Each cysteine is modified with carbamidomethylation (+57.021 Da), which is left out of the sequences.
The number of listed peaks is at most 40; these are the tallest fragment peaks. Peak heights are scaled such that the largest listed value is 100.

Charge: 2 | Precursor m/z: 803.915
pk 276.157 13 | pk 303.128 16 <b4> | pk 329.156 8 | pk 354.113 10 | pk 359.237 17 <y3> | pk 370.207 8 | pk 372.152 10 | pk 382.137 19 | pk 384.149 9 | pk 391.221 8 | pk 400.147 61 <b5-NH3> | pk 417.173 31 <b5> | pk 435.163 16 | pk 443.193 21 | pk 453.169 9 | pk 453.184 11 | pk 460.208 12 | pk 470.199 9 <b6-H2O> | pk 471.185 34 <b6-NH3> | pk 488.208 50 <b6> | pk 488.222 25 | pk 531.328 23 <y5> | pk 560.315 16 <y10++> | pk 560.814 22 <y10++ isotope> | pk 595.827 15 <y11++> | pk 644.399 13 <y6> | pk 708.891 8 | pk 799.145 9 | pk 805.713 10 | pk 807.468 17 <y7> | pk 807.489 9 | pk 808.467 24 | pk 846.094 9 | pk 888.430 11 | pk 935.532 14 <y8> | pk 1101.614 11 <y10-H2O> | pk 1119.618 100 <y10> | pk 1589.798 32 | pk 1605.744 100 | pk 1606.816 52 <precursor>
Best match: SSGANAPSQYITAALR, 99%
Mods: none | Share of listed intensity explained: 56% | Backbone bonds with an ion: 8 of 15 | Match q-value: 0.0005 | Neutral mass: 1605.815 Da | Order not shown by the fragments: S1-A4, P7-S8, T12-A13, A14-R16

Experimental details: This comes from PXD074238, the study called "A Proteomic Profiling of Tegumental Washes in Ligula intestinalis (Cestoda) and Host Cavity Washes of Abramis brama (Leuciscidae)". The study characterises the host–parasite interface between Ligula intestinalis plerocercoids and their fish host, the common bream. Proteomes of tegumental washes from the parasite surface and of body cavity washes from infected and uninfected bream were compared, with each sample run in duplicate. Sample details: extract: PBS wash with protease inhibitors. Cleaved with trypsin. The instrument was timsTOF Pro.